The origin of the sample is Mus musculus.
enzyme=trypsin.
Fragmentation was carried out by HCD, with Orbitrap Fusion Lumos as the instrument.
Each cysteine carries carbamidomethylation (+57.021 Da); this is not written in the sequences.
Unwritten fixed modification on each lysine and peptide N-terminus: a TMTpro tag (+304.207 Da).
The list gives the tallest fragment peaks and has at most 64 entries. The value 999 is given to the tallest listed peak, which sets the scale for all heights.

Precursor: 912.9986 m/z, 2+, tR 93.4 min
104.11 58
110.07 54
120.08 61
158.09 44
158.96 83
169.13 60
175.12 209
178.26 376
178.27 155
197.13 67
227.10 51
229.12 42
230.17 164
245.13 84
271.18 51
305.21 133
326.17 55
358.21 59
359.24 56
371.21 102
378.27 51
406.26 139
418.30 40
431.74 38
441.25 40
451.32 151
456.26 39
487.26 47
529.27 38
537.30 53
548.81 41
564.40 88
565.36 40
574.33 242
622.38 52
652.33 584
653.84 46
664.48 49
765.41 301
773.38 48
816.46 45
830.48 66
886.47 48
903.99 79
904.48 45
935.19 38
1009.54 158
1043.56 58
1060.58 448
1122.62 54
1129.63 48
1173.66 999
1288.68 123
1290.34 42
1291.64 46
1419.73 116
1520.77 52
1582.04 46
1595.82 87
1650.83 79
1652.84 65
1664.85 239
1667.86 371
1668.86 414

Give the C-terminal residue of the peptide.
Arginine, written R.

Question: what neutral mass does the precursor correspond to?
The calculation (m/z − 1.00728) × 2 returns 1823.983 Da.

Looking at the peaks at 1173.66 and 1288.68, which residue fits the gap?
They sit 115.02 apart, and that matches aspartate (D) (residue mass 115.03).

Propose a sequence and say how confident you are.
1. TMDLPFLETNALR - confident

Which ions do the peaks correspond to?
{"120.08": "Imm-F", "158.09": "y1-17", "175.12": "y1", "229.12": "int DL", "245.13": "int PF", "271.18": "y2-17", "305.21": "intact tag", "326.17": "int DLP", "358.21": "int LPF", "359.24": "y3", "378.27": "a1", "406.26": "b1", "456.26": "y4-17", "487.26": "int PFLE", "537.30": "b2", "574.33": "y5", "652.33": "b3", "765.41": "b4", "816.46": "y7", "903.99": "parent-18^2+", "904.48": "parent-17^2+", "1009.54": "b6", "1043.56": "y9-17", "1060.58": "y9", "1122.62": "b7", "1173.66": "y10", "1288.68": "y11", "1419.73": "y12", "1520.77": "b11-17"}

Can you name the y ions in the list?
y1, y3, y5, y7, y9, y10, y11 and y12.

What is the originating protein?
1-phosphatidylinositol 4,5-bisphosphate phosphodiesterase gamma-1 (Plcg1, Q62077), residues 227 to 239.

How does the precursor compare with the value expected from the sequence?
Against the calculated m/z of 912.9961, the error is +2.8 ppm.

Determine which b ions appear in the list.
b1, b2, b3, b4, b6 and b7.